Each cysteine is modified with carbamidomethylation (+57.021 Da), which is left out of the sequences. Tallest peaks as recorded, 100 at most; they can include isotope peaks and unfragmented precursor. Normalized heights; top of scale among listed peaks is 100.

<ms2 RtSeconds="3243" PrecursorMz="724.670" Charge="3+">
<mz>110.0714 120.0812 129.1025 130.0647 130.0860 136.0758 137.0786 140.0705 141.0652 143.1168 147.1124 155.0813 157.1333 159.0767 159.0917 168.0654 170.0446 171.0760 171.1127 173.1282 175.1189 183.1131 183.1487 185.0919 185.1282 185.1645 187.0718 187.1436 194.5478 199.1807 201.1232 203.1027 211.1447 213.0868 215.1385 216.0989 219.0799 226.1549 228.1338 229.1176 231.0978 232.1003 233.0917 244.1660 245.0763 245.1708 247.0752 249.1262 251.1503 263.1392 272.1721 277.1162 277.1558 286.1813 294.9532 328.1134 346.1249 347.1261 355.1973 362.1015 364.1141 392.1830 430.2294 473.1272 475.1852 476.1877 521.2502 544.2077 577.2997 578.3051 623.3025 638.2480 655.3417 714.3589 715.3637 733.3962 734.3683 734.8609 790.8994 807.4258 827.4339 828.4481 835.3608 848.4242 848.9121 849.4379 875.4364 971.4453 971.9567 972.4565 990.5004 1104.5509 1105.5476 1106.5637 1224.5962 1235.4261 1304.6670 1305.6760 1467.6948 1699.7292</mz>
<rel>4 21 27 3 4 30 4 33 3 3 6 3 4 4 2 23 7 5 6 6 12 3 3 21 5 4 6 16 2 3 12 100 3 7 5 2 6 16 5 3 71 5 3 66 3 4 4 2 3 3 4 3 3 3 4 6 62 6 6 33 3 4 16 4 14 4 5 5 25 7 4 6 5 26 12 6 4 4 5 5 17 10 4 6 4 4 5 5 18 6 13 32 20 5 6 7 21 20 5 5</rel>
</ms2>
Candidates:
  TEDMDLYSINYLHFGEPK 99%
PTMs: none
Molecular formula: C98H142N22O32S
Matched intensity: 70%
Backbone bonds with an ion: 13 of 17
Observed mass: 2170.988 Da
Ion assignments: {"147.1124": "y1", "244.1660": "y2", "430.2294": "y4", "577.2997": "y5", "714.3589": "y6", "827.4339": "y7", "990.5004": "y8", "1104.5509": "y9", "1304.6670": "y11", "734.3683": "y12 2+", "848.4242": "y14 2+", "231.0978": "b2", "346.1249": "b3", "129.1025": "y1-H2O", "130.0860": "y1-NH3", "226.1549": "y2-H2O", "355.1973": "y3-H2O", "213.0868": "b2-H2O", "328.1134": "b3-H2O", "203.1027": "a2", "159.0767": "internal GE-CO", "173.1282": "internal SI-CO", "183.1131": "internal SI-H2O", "187.0718": "internal GE", "201.1232": "internal SI", "219.0799": "internal DM-CO", "228.1338": "internal IN", "229.1176": "internal DL", "245.0763": "internal ED", "247.0752": "internal DM", "251.1503": "internal LH", "277.1558": "internal LY", "362.1015": "internal DMD", "392.1830": "internal DLY", "475.1852": "internal DMDL", "110.0714": "immonium H", "120.0812": "immonium F", "136.0758": "immonium Y", "137.0786": "immonium Y isotope", "232.1003": "b2 isotope", "245.1708": "y2 isotope", "347.1261": "b3 isotope", "476.1877": "internal DMDL isotope", "578.3051": "y5 isotope", "715.3637": "y6 isotope", "1105.5476": "y9 isotope", "1305.6760": "y11 isotope"}

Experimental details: The origin of the sample is Homo sapiens. The experiment used HCD for fragmentation.